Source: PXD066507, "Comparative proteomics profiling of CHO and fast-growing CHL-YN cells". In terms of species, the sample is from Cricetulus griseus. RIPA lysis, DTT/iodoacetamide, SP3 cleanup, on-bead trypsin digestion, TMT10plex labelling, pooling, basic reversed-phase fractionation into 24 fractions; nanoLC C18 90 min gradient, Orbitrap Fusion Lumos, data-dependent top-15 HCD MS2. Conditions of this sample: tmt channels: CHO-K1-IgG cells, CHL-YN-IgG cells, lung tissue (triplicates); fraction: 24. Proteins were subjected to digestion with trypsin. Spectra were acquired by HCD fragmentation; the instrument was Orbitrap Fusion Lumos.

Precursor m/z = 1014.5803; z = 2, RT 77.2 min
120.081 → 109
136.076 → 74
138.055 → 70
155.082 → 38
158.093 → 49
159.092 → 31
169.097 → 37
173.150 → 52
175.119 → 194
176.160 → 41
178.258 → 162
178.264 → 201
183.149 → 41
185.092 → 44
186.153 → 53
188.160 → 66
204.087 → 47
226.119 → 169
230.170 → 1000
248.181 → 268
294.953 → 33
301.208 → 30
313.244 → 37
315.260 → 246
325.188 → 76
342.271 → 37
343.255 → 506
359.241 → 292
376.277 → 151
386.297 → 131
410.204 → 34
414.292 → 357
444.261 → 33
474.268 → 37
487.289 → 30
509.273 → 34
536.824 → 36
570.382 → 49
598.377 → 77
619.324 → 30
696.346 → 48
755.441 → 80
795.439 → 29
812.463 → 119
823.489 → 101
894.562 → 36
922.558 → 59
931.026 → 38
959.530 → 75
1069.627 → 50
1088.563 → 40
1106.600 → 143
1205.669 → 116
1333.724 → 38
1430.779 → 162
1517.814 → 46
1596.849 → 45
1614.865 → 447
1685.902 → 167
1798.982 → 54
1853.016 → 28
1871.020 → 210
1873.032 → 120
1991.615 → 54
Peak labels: {"175.119": "y1", "359.241": "y3", "474.268": "y4", "755.441": "y7", "812.463": "y8", "959.530": "y9", "1106.600": "y10", "1205.669": "y11", "1333.724": "y12", "1430.779": "y13", "1517.814": "y14", "1614.865": "y15", "1685.902": "y16", "343.255": "b1", "414.292": "b2", "598.377": "b4", "823.489": "b6", "922.558": "b7", "1069.627": "b8", "158.093": "y1-NH3", "795.439": "y8-NH3", "1596.849": "y15-H2O", "315.260": "a1", "386.297": "a2", "570.382": "a4", "894.562": "a7", "155.082": "internal GP", "169.097": "internal AP", "185.092": "internal PS", "226.119": "internal PQ", "325.188": "internal PQV", "410.204": "internal PSPQ", "509.273": "internal PSPQV", "619.324": "internal PQVFF", "120.081": "imm. F", "230.170": "intact tag"}
Best hit: (tmt)-LAPSPQVFFGPALDAIR 99%
Modifications: a TMT 6/10/11-plex tag on the N-terminus
Elemental formula: C93[13C]4H151N22[15N]O24
Theoretical neutral mass: 2027.1407 Da
Mass error: +2.6 ppm
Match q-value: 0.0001
Observed mass: 2027.146 Da